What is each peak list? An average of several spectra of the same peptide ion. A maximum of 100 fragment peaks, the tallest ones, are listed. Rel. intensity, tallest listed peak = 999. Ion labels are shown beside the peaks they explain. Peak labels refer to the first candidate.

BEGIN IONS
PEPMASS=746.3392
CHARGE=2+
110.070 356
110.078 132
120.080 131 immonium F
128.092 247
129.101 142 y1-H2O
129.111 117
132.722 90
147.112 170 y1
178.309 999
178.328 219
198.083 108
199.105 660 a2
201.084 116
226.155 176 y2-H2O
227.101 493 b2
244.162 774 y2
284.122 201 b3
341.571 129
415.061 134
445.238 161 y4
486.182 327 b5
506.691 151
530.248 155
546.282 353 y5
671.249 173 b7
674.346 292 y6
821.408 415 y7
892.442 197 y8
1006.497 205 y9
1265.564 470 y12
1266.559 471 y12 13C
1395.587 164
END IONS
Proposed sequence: PEGSDNAFQTSNPK (confidence 99%)
Formula: C62H94N18O25 | Monoisotopic mass: 1490.6638 Da | Share of listed intensity explained: 65% | Cleavages seen: 10 of 13 | From protein: Glutamate synthase [NADPH] small chain (gltD, P09832) | Position in protein: 425-438 | Stretches of unproven order: P1-E2, S4-D5, S11-N12

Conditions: Material from Escherichia coli was analysed. Fragmentation type: HCD.